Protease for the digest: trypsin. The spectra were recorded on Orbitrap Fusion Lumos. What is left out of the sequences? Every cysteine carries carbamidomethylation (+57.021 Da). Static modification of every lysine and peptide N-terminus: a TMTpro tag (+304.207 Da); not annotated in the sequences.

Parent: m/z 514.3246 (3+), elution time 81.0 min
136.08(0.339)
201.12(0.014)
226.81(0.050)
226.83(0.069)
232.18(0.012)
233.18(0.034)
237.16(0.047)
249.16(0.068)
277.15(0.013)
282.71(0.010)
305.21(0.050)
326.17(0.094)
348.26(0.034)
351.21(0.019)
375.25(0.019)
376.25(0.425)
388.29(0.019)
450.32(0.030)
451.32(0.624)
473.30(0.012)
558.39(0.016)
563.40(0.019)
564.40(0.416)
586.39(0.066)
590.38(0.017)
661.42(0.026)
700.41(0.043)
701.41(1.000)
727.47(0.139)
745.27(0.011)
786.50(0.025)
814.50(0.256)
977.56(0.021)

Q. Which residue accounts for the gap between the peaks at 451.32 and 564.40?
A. That is a gap of 113.08, so it matches leucine or isoleucine (L/I) (residue mass 113.08).

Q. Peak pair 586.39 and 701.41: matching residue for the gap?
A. The separation is 115.02, consistent with aspartate (D) at residue mass 115.03.

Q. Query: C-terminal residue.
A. Lysine, i.e. K.

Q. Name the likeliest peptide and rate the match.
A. APLDIYLK
Posterior probability: 99%

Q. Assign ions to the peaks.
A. y1 451.32; y2 564.40; y2++ 282.71; y3 727.47; b1 376.25; b2 473.30; b3 586.39; b4 701.41; b5 814.50; b6 977.56; a1 348.26; a3 558.39; a5 786.50; internal-IY-CO 249.16; internal-IY 277.15; internal-PLD 326.17; immonium Y 136.08; intact tag 305.21

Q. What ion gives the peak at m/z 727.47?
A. The ion observed at m/z 727.47 is y3. It represents the last 3 residues (YLK), charge 1+.

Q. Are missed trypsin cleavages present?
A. Missed sites: 0.

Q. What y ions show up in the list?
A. y1, y2 and y3.

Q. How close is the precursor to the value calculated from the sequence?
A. The mass error is -0.1 ppm, as the calculated m/z is 514.3247.